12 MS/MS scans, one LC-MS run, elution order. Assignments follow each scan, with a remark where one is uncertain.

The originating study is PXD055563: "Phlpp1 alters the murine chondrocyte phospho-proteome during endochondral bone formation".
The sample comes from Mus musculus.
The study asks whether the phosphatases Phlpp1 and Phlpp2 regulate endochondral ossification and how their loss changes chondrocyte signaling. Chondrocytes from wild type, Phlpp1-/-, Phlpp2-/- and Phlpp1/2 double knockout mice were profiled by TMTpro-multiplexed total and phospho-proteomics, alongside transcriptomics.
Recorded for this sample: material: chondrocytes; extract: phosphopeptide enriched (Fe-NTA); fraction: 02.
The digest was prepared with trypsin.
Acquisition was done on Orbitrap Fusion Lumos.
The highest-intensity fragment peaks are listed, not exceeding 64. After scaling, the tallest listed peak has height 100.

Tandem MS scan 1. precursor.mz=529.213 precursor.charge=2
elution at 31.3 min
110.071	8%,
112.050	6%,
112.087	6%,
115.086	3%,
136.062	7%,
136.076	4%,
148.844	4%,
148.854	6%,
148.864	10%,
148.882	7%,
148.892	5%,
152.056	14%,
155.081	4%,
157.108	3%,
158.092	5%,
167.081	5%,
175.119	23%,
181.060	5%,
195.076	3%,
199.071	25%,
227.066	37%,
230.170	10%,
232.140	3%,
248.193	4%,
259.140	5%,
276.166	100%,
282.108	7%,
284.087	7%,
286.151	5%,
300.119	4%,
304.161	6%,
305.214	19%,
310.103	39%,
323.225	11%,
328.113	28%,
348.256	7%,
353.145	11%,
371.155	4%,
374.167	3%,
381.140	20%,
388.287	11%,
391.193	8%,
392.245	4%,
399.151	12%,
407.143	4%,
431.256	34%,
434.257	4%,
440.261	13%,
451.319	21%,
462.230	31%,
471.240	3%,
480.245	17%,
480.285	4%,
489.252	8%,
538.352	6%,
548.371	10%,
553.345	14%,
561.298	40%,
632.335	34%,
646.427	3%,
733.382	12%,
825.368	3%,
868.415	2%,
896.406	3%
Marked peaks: 175.119 -> y1; 276.166 -> y2; 391.193 -> y3; 462.230 -> y4; 561.298 -> y5; 632.335 -> y6; 733.382 -> y7; 157.108 -> y1-H2O; 158.092 -> y1-NH3; 259.140 -> y2-NH3; 374.167 -> y3-NH3; 227.066 -> b2-H3PO4; 328.113 -> b3-H3PO4; 399.151 -> b4-H3PO4; 112.087 -> immonium R-NH3
Peptide: (ac)-S(ph)DTAVADTR 95%
Formula: C38H65N12O21P
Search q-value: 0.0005

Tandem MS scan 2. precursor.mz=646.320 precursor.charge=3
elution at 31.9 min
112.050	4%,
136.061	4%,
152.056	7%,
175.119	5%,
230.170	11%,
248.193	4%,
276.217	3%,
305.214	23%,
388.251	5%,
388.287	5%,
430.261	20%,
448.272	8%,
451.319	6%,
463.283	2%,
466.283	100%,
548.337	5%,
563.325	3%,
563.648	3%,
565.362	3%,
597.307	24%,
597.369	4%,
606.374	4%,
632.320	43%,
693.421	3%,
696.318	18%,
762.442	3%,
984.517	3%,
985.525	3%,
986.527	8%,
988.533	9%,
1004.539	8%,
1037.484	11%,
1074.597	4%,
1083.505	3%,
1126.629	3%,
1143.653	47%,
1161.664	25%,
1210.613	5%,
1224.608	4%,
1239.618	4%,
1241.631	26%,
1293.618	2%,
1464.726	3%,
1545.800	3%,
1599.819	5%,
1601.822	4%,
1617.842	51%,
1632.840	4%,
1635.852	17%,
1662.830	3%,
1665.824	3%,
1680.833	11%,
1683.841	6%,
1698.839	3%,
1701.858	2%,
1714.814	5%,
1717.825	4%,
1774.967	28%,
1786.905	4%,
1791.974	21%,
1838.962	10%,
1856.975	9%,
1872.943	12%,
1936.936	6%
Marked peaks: 451.319 -> y1; 565.362 -> y2; 693.421 -> y3; 1241.631 -> y7; 696.318 -> b3; 548.337 -> y2-NH3; 762.442 -> y4-H3PO4; 1143.653 -> y7-H3PO4; 1224.608 -> y7-NH3; 632.320 -> b3-CH4SO; 1936.936 -> precursor; 305.214 -> tag ion
Peptide: (tmtpro)-M(ox)EDPQRS(ph)QNK(tmtpro) 99%
Formula: C64[13C]14H132N19[15N]4O29PS
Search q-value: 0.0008

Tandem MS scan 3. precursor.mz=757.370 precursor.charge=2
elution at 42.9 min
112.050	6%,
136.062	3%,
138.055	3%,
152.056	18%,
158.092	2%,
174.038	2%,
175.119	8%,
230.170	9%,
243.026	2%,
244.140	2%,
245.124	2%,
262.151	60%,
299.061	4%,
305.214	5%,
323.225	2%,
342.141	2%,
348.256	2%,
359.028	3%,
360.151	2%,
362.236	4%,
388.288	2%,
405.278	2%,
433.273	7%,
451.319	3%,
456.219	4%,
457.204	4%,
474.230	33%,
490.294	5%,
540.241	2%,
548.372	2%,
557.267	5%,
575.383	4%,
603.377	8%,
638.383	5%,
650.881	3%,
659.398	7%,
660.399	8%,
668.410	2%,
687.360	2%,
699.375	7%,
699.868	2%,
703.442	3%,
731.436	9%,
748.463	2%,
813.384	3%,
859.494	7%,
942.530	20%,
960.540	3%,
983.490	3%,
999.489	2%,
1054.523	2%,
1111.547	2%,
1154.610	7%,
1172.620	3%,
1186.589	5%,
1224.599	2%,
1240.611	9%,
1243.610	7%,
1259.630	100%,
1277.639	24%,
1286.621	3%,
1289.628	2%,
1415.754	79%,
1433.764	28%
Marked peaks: 175.119 -> y1; 262.151 -> y2; 474.230 -> y4; 362.236 -> b1; 433.273 -> b2; 490.294 -> b3; 603.377 -> b4; 660.399 -> b5; 731.436 -> b6; 859.494 -> b7; 158.092 -> y1-NH3; 244.140 -> y2-H2O; 245.124 -> y2-NH3; 360.151 -> y3-NH3; 456.219 -> y4-H2O; 457.204 -> y4-NH3; 557.267 -> y5-H3PO4; 813.384 -> y8-H3PO4; 983.490 -> y10-H3PO4; 1054.523 -> y11-H3PO4; 942.530 -> b8-H3PO4; 1154.610 -> b10-H3PO4; 405.278 -> a2; 575.383 -> a4; 703.442 -> a6; 305.214 -> tag ion
Peptide: (tmtpro)-GAGLGAQT(ph)PDSR 99%
Formula: C53[13C]7H102N17[15N]2O24P
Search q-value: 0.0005

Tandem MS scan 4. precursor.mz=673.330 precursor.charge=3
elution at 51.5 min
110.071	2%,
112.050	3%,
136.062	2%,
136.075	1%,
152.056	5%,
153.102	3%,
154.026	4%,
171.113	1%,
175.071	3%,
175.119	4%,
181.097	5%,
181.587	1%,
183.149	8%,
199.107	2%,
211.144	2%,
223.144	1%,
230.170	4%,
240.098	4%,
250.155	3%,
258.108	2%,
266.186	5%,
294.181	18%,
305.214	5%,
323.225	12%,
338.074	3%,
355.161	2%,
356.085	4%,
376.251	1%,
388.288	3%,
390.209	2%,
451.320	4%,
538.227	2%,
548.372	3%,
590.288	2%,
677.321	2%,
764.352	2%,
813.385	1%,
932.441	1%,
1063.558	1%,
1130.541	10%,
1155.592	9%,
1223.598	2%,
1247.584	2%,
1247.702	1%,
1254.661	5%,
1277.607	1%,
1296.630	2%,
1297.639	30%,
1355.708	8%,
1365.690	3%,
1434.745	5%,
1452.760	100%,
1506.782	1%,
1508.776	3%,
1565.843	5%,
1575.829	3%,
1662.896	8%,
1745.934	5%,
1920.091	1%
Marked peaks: 175.119 -> y1; 390.209 -> y3; 590.288 -> y5; 677.321 -> y6; 764.352 -> y7; 932.441 -> y9-H3PO4; 1130.541 -> y11-H3PO4; 305.214 -> tag ion
Peptide: (tmtpro)-SSTPLPTVS(ph)SSAENTR 75%; alternatively (tmtpro)-SSTPLPT(ph)VSSSAENTR 5%; alternatively another sequence or form 20%
The peaks do not settle the modification site.

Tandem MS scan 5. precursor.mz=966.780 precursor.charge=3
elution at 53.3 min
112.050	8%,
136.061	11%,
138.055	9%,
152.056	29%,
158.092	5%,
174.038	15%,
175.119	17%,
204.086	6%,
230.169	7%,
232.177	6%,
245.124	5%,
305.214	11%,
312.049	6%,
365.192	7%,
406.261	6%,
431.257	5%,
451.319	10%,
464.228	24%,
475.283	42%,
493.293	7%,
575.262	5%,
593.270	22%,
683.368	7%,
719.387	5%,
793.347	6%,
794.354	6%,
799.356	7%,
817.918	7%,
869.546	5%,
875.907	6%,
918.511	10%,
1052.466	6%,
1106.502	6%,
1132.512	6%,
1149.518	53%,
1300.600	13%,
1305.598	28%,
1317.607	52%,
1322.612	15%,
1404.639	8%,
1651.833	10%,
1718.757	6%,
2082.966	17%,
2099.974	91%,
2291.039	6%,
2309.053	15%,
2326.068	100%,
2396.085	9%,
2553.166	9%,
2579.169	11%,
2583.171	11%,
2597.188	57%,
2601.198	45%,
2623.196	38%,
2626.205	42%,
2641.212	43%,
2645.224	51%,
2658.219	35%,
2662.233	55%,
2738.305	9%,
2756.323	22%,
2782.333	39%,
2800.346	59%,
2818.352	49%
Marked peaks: 175.119 -> y1; 464.228 -> y4; 593.270 -> y5; 793.347 -> y7; 1052.466 -> y10; 1149.518 -> y11; 575.262 -> y11 2+; 1317.607 -> y13; 1404.639 -> y14; 1718.757 -> y17; 2099.974 -> y20; 2326.068 -> y22; 406.261 -> b1; 799.356 -> b4; 158.092 -> y1-NH3; 245.124 -> y2-NH3; 1106.502 -> y21-NH3 2+; 2309.053 -> y22-NH3; 475.283 -> b2-H3PO4; 1651.833 -> b13-H3PO4; 305.214 -> tag ion; 794.354 -> y7 13C
Peptide: (tmtpro)-TS(ph)PEPQRENASPAPGTTAEEAMSR 98%
Formula: C109[13C]7H190N33[15N]2O47PS
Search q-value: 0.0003

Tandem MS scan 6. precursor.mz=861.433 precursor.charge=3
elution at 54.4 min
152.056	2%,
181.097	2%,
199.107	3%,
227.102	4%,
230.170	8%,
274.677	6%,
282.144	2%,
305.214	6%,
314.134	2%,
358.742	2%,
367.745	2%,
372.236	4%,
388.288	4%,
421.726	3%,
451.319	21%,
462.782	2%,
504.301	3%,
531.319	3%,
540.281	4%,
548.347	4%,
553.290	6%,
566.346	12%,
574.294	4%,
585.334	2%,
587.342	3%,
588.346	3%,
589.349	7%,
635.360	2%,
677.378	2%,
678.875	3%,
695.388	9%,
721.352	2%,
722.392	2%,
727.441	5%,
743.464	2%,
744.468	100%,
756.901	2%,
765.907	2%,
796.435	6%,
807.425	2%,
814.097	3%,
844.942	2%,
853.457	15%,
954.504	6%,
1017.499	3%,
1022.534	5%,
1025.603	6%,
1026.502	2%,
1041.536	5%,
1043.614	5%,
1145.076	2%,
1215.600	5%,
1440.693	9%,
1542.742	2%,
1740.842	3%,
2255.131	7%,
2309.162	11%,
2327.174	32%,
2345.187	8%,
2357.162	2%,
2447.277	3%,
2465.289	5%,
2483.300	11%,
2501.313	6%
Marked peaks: 451.319 -> y1; 566.346 -> y2; 695.388 -> y3; 796.435 -> y4; 853.457 -> y5; 954.504 -> y6; 1041.536 -> y7; 1215.600 -> y9; 721.352 -> y11 2+; 1542.742 -> y12; 1740.842 -> y14; 548.347 -> b2; 274.677 -> b2 2+; 421.726 -> b4 2+; 677.378 -> y3-H2O; 531.319 -> b2-NH3; 744.468 -> b4-H3PO4; 1022.534 -> b6-H2O; 1043.614 -> b7-H3PO4; 635.360 -> b9-H3PO4 2+; 678.875 -> b10-H3PO4 2+; 722.392 -> b11-H3PO4 2+; 765.907 -> b12-H3PO4 2+; 844.942 -> b14-H3PO4 2+; 1017.499 -> b17-H3PO4 2+; 181.097 -> internal-PT-H2O; 199.107 -> internal-PT; 227.102 -> internal-PE; 314.134 -> internal-PES; 305.214 -> tag ion
Peptide: (tmtpro)-SRLT(ph)PTTPESSSTGTEDK(tmtpro) 99%
Formula: C92[13C]14H179N24[15N]4O43P

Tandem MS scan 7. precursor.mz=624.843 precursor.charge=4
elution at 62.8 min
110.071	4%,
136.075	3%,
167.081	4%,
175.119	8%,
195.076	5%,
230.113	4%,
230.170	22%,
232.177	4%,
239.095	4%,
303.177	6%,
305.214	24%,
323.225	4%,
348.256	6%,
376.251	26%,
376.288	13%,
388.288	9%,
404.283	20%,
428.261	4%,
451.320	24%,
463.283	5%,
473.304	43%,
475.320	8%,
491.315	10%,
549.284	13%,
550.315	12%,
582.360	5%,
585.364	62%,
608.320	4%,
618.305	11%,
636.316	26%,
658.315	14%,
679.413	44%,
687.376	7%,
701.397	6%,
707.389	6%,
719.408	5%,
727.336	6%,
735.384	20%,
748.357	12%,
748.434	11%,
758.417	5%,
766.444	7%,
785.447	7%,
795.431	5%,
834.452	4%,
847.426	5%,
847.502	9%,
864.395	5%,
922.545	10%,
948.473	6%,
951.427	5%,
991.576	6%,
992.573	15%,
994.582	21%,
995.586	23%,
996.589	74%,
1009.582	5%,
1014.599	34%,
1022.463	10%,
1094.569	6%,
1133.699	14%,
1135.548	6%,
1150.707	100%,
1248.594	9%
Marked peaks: 175.119 -> y1; 428.261 -> y4; 687.376 -> y7; 758.417 -> y8; 376.251 -> b1; 1150.707 -> b6; 348.256 -> a1; 305.214 -> tag ion
Peptide: (tmtpro)-AASPSK(tmtpro)PPIS(ph)NASATPVGR 85%; alternatively another sequence or form 15%
Formula: C93[13C]14H181N26[15N]4O35P
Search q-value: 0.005

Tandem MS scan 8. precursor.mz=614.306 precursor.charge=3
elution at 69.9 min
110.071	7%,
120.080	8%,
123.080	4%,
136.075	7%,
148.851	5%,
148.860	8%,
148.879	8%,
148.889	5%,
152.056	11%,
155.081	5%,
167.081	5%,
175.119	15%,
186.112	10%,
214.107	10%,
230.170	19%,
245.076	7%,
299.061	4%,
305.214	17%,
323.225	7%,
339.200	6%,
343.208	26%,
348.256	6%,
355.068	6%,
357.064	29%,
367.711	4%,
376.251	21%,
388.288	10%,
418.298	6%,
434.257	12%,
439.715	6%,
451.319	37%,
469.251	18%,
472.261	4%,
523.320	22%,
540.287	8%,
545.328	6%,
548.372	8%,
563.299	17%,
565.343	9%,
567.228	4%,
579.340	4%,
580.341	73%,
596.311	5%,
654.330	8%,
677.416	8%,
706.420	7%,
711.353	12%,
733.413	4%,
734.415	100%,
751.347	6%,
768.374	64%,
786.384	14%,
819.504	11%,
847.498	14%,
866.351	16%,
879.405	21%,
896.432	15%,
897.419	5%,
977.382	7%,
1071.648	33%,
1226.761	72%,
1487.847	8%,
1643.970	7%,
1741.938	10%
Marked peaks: 175.119 -> y1; 343.208 -> y3; 567.228 -> y5; 866.351 -> y9; 376.251 -> b1; 523.320 -> b2; 580.341 -> b3; 734.415 -> b5; 847.498 -> b6; 469.251 -> y5-H3PO4; 540.287 -> y6-H3PO4; 654.330 -> y7-H3PO4; 711.353 -> y8-H3PO4; 768.374 -> y9-H3PO4; 896.432 -> y10-H3PO4; 977.382 -> y10-NH3; 348.256 -> a1; 706.420 -> a5; 819.504 -> a6; 155.081 -> internal-GP; 120.080 -> immonium F; 305.214 -> tag ion
Peptide: (tmtpro)-AFGPGLQGGNAGS(ph)PAR 99%
Formula: C70[13C]7H123N22[15N]2O26P
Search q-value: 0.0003

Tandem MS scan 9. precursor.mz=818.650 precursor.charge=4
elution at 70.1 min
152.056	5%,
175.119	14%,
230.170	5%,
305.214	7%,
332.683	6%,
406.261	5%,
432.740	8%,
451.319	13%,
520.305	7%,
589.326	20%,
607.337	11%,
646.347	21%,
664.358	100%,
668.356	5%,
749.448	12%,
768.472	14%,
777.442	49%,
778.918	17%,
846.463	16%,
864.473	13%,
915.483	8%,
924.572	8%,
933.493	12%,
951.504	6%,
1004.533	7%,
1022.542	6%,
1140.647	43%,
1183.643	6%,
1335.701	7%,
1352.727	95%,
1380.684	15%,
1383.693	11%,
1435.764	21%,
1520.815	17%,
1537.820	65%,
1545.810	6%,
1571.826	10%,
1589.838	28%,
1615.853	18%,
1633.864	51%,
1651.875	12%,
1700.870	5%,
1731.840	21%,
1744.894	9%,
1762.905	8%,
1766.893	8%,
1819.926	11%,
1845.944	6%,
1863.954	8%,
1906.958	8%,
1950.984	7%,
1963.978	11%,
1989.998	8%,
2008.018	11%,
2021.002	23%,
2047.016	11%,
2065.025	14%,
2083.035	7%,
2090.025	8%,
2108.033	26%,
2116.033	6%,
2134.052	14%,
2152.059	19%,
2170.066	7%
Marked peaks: 175.119 -> y1; 768.472 -> y7; 924.572 -> y8; 1140.647 -> y10; 1352.727 -> y12; 1731.840 -> y15; 406.261 -> b1; 520.305 -> b2; 607.337 -> b3; 664.358 -> b4; 777.442 -> b5; 864.473 -> b6; 951.504 -> b7; 1022.542 -> b8; 1335.701 -> y12-NH3; 668.356 -> y12-NH3 2+; 1435.764 -> y13-H3PO4; 1633.864 -> y15-H3PO4; 1762.905 -> y16-H3PO4; 1863.954 -> y17-H3PO4; 1950.984 -> y18-H3PO4; 2008.018 -> y19-H3PO4; 2065.025 -> y20-H3PO4; 2152.059 -> y21-H3PO4; 589.326 -> b3-H2O; 646.347 -> b4-H2O; 846.463 -> b6-H2O; 933.493 -> b7-H2O; 1004.533 -> b8-H2O; 749.448 -> a5; 305.214 -> tag ion
Peptide: (tmtpro)-TNSGISSASGGSTEPTT(ph)PDSERPAQALLR 85%; alternatively (tmtpro)-TNSGISSASGGSTEPT(ph)TPDSERPAQALLR 5%
The peaks do not settle the modification site.
Formula: C125[13C]7H221N38[15N]2O54P

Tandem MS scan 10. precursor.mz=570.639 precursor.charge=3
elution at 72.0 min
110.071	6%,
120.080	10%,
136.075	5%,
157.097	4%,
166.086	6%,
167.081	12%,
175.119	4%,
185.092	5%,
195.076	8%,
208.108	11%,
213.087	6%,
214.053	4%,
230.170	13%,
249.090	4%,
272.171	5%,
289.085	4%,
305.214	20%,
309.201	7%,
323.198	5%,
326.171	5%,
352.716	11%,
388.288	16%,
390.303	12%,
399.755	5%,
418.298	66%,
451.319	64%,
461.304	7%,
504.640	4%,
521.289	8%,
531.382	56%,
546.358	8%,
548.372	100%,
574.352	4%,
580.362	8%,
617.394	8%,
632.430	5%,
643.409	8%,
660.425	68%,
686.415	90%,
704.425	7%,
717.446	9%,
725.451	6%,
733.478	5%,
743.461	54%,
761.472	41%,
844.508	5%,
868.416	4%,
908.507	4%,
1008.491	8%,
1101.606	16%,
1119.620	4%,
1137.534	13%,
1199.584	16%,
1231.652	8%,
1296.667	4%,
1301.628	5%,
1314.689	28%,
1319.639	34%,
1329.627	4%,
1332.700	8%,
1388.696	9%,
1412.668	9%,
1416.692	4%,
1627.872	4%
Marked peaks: 451.319 -> y1; 548.372 -> y2; 418.298 -> b1; 531.382 -> b2; 660.425 -> b3; 761.472 -> b4; 908.507 -> b5; 617.394 -> y3-H3PO4; 309.201 -> y3-H3PO4 2+; 704.425 -> y4-H3PO4; 352.716 -> y4-H3PO4 2+; 743.461 -> b4-H2O; 844.508 -> b5-CH4SO; 390.303 -> a1; 632.430 -> a3; 733.478 -> a4; 249.090 -> internal-TM(ox); 305.214 -> tag ion
Peptide: (tmtpro)-IIETM(ox)SS(ph)PK(tmtpro) 98%
Formula: C59[13C]14H127N12[15N]4O25PS

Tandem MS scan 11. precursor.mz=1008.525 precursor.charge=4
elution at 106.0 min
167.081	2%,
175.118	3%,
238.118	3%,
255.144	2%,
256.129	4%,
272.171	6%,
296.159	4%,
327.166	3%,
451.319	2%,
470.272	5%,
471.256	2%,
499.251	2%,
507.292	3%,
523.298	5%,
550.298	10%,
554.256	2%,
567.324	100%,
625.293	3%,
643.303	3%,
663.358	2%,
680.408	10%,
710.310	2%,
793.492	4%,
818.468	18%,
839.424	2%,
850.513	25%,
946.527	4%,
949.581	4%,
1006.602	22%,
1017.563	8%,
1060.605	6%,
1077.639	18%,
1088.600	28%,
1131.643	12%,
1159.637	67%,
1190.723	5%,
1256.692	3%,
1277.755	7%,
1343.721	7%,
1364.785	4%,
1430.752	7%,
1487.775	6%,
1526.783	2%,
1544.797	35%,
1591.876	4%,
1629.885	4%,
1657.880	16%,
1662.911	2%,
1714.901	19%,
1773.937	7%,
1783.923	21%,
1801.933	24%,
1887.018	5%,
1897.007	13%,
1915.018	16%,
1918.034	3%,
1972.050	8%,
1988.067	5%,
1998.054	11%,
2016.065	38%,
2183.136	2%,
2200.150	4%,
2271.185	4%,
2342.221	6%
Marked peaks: 175.118 -> y1; 272.171 -> y2; 470.272 -> y4; 567.324 -> y5; 680.408 -> y6; 793.492 -> y7; 850.513 -> y8; 949.581 -> y9; 1006.602 -> y10; 1077.639 -> y11; 1190.723 -> y12; 1277.755 -> y13; 1364.785 -> y14; 818.468 -> b4; 946.527 -> b5; 1017.563 -> b6; 1088.600 -> b7; 1159.637 -> b8; 1256.692 -> b9; 1343.721 -> b10; 1430.752 -> b11; 1487.775 -> b12; 1544.797 -> b13; 1657.880 -> b14; 1714.901 -> b15; 1801.933 -> b16; 1915.018 -> b17; 2016.065 -> b18; 2200.150 -> b20; 2271.185 -> b21; 2342.221 -> b22; 255.144 -> y2-NH3; 550.298 -> y5-NH3; 1060.605 -> y11-NH3; 1591.876 -> y17-H3PO4; 1662.911 -> y18-H3PO4; 1918.034 -> y21-H3PO4; 663.358 -> b10-H2O 2+; 1526.783 -> b13-H2O; 1783.923 -> b16-H2O; 1897.007 -> b17-H2O; 1998.054 -> b18-H2O; 2183.136 -> b20-NH3; 1131.643 -> a8; 1629.885 -> a14; 1773.937 -> a16; 1887.018 -> a17; 1988.067 -> a18; 238.118 -> internal-APS-H2O; 256.129 -> internal-APS; 296.159 -> internal-PPT; 327.166 -> internal-AAPS; 499.251 -> internal-PSSGGL
Peptide: (tmtpro)-RLEDQAAAPSSGGLGSLTPSAAGS(ph)TSSLAGVGLLPPTPR 65%; alternatively (tmtpro)-RLEDQAAAPSSGGLGSLTPSAAGST(ph)SSLAGVGLLPPTPR 30%
The peaks do not settle the modification site.

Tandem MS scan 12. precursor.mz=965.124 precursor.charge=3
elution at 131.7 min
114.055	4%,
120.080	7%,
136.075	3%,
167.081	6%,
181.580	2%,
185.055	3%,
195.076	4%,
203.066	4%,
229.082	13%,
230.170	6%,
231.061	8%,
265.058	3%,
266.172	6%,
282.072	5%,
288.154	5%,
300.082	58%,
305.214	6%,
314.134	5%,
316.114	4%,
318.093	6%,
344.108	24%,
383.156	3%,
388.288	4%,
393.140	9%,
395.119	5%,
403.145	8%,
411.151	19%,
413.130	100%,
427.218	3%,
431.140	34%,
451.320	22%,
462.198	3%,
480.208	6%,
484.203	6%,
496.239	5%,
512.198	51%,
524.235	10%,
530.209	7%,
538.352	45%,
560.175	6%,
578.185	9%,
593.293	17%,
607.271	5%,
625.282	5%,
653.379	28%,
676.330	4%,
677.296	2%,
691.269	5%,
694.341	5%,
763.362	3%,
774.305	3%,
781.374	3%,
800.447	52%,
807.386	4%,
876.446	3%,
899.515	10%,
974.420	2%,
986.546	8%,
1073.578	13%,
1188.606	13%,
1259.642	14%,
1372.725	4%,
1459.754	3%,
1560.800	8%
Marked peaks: 451.320 -> y1; 538.352 -> y2; 653.379 -> y3; 800.447 -> y4; 899.515 -> y5; 986.546 -> y6; 1073.578 -> y7; 1188.606 -> y8; 1259.642 -> y9; 1372.725 -> y10; 1459.754 -> y11; 1560.800 -> y12; 114.055 -> b1; 229.082 -> b2; 344.108 -> b3; 431.140 -> b4; 530.209 -> b5; 413.130 -> b4-H2O; 512.198 -> b5-H2O; 625.282 -> b6-H2O; 316.114 -> a3; 403.145 -> a4; 185.055 -> internal-DS-H2O; 203.066 -> internal-DS; 231.061 -> internal-DD; 265.058 -> internal-PS(ph); 300.082 -> internal-DDS-H2O; 314.134 -> internal-PSE; 318.093 -> internal-DDS; 427.218 -> internal-PSEI; 578.185 -> internal-PS(ph)PSE; 691.269 -> internal-PS(ph)PSEI; 120.080 -> immonium F; 305.214 -> tag ion
Peptide: (ac)-ADDSVLPS(ph)PSEITSLADSSVFDSK(tmtpro) 85%; alternatively (ac)-ADDSVLPSPS(ph)EITSLADSSVFDSK(tmtpro) 15%
The peaks do not settle the modification site.
Formula: C115[13C]7H195N26[15N]2O50P
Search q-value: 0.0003